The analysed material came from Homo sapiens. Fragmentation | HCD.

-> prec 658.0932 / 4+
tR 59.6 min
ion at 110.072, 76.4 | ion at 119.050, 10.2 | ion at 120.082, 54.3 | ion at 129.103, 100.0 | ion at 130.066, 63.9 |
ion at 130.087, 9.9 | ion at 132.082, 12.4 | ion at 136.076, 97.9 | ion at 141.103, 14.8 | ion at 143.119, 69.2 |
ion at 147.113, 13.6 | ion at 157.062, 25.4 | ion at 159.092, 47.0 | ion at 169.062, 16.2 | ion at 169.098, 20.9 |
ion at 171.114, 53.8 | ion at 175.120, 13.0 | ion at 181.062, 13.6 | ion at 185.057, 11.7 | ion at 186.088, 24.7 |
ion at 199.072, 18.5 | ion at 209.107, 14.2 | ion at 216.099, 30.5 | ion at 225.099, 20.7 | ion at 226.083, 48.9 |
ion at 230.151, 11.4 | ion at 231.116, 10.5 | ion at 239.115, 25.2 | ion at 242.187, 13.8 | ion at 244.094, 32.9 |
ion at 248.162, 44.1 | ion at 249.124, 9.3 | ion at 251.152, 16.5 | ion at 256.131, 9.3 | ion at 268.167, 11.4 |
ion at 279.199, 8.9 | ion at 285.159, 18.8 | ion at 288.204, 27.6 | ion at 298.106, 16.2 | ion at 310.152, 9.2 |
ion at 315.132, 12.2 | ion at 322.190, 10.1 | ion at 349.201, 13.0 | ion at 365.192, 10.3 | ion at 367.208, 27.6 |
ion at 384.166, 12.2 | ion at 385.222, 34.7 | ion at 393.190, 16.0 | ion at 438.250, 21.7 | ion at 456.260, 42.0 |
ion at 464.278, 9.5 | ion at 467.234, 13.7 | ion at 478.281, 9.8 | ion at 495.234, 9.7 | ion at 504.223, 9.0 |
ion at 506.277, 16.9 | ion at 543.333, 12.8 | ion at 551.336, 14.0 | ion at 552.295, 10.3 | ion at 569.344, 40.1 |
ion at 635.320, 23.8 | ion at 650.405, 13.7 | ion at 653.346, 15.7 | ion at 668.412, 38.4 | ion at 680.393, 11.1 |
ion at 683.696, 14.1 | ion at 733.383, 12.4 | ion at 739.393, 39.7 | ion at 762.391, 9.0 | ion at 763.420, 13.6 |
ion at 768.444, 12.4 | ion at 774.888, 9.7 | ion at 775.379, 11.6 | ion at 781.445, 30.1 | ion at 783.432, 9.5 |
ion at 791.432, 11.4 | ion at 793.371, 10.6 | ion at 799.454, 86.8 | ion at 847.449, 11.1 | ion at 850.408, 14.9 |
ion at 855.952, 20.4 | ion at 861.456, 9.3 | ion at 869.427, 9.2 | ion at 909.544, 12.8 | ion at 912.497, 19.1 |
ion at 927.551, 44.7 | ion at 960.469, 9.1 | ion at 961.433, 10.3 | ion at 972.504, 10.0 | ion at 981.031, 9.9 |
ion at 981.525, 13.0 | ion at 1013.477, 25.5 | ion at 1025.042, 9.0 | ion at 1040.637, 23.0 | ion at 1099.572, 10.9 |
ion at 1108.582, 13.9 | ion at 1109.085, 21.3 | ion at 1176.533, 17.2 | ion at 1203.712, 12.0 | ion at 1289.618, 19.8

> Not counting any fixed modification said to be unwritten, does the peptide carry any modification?
No, nothing to report.

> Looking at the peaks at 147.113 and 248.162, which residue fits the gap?
The separation is 101.049, consistent with threonine (T) at residue mass 101.048.

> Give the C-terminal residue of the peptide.
Lysine, written K.

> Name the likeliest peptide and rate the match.
VANEPASHLESAGYYLKMVIAHTK
Estimated probability: 0.99

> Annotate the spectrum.
110.072 (immonium H); 129.103 (y1-H2O); 130.087 (y1-NH3); 136.076 (immonium Y); 141.103 (int(PA-CO)); 143.119 (a2); 147.113 (y1); 169.098 (int(PA)); 171.114 (b2); 186.088 (int(AN)); 209.107 (int(AH)); 216.099 (int(SAG)); 225.099 (int(SH)); 226.083 (int(NE-H2O)); 230.151 (y2-H2O); 231.116 (int(MV)); 239.115 (int(HT)); 242.187 (int(LK)); 244.094 (int(NE)); 248.162 (y2); 251.152 (int(HL)); 256.131 (int(PAS)); 285.159 (b3); 310.152 (int(AHT)); 315.132 (int(ANE)); 322.190 (int(IAH)); 367.208 (y3-H2O); 385.222 (y3); 393.190 (int(PASH)); 438.250 (y4-H2O); 456.260 (y4); 464.278 (y8++); 506.277 (int(PASHL)); 551.336 (y5-H2O); 569.344 (y5); 635.320 (int(PASHLE)); 650.405 (y6-H2O); 668.412 (y6); 739.393 (y20+++); 781.445 (y7-H2O); 791.432 (y14++); 799.454 (y7); 855.952 (y15++); 909.544 (y8-H2O); 912.497 (y16++); 927.551 (y8); 972.504 (y17-NH3++); 981.031 (y17++); 981.525 (y17++ 13C); 1040.637 (y9); 1099.572 (y20-H2O++); 1108.582 (y20++); 1109.085 (y20++ 13C)

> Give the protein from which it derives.
Beta-glucuronidase (GUSB, P08236), residues 448 to 471.